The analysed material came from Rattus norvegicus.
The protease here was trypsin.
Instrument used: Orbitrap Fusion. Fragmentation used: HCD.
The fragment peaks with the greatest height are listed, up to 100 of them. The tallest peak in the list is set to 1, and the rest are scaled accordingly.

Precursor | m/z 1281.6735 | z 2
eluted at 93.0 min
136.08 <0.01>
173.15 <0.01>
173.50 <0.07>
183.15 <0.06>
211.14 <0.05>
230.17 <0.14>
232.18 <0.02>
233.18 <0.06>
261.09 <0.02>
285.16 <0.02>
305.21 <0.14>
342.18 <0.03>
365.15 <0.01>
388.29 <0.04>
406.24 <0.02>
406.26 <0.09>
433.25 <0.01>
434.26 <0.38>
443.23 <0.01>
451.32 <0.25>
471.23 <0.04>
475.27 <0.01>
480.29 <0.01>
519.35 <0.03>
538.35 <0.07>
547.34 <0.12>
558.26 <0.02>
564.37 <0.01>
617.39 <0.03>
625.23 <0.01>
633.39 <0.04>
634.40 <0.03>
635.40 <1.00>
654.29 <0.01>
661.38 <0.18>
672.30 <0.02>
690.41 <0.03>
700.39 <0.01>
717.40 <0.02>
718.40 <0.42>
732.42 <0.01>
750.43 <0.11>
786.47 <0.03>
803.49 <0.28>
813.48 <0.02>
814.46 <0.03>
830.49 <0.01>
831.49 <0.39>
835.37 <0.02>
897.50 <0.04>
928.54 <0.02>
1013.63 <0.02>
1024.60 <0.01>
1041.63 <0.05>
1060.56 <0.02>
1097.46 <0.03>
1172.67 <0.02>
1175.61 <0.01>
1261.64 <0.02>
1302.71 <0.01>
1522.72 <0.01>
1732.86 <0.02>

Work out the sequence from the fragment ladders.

Precursor neutral mass is 2561.332 Da (m/z 1281.6735, charge state 2+).

y ions read from the C-terminal end; the starting point is water plus a proton (19.018):
y1 451.32: +432.30 = K(+304.21)
y2 538.35: +87.03 = S
y3 635.40: +97.05 = P
y4 750.43: +115.03 = D
y5 897.50: +147.07 = F
y6 1060.56: +163.06 = Y
y8 1261.64: +201.08 = a mass that would fit N + S
Remaining mass between the last y ion and MH+: 1300.70 = an unassigned stretch

Here is the b series, read from the N-terminus and starting from a proton (1.007):
b1 434.26: +433.25 = E with the terminal +304.21
b2 547.34: +113.08 = L/I
b3 661.38: +114.04 = N
b4 718.40: +57.02 = G
b5 831.49: +113.09 = L/I
b6 928.54: +97.05 = P
b7 1041.63: +113.09 = L/I
b8 1172.67: +131.04 = M

Given the precursor mass, the b ion at 1172.67 and the y ion at 1261.64 break bonds that are 129.04 apart: E

The steps fix [TMTpro]-ELNGLPLME<gap 201.08>YFDPSK[TMTpro], where a mass stands for residues that they leave open. Any L could be I.

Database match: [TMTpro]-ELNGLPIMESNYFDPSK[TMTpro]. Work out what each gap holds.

201.08 Da is SN, whose residues add up to 201.075.
Peptide mass: 2561.333 Da (calculated).

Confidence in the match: very high, 99%
Explained peaks:
451.32: y1
538.35: y2
635.40: y3
750.43: y4
897.50: y5
1060.56: y6
1261.64: y8
434.26: b1
547.34: b2
661.38: b3
718.40: b4
831.49: b5
928.54: b6
1041.63: b7
1172.67: b8
617.39: y3-H2O
732.42: y4-H2O
700.39: b4-H2O
813.48: b5-H2O
814.46: b5-NH3
1024.60: b7-NH3
406.26: a1
519.35: a2
633.39: a3
690.41: a4
803.49: a5
1013.63: a7
183.15: int. LP-CO
211.14: int. LP
261.09: int. ME
285.16: int. LNG
342.18: int. PIM
365.15: int. SNY
471.23: int. PIME
558.26: int. PIMES
672.30: int. PIMESN
136.08: Y immonium
305.21: whole tag